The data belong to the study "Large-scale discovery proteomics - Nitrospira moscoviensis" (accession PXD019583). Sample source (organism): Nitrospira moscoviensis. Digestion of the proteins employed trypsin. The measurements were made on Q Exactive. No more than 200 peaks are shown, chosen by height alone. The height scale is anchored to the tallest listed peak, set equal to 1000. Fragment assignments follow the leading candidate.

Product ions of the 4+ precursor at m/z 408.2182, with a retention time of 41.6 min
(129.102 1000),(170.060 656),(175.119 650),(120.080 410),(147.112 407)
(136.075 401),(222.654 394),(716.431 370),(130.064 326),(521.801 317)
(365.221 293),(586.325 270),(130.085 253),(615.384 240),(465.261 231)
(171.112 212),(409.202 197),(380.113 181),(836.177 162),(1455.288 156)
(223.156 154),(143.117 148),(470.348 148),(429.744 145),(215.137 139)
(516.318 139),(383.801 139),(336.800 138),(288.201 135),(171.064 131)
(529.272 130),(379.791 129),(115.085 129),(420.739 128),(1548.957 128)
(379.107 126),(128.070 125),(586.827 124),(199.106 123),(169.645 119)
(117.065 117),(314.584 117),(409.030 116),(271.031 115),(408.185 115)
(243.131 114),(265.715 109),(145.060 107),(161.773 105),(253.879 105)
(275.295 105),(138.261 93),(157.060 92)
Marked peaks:
y1	175.12
y3²⁺	222.65
y6²⁺	365.22
y7²⁺	429.74
y8²⁺	465.26
y9²⁺	521.80
y10²⁺	586.33
b2	145.06
y7-H2O²⁺	420.74
a2	117.07
y3²⁺ isotope	223.16
y10²⁺ isotope	586.83
Plausible peptides:
1) GSEGKELAEIGDLRR [high, 99%]
Modifications: none; Mass error: -2.8 ppm; Intensity explained: 26%; Backbone bonds with an ion: 8 of 14; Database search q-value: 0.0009; From protein: Dihydroorotase (pyrC, A0A0K2GFT9); Position in protein: 129-143; Measured neutral mass: 1628.844 Da; Residues whose order the peaks leave open: G1-S2, E3-K5, I10-D12, L13-R14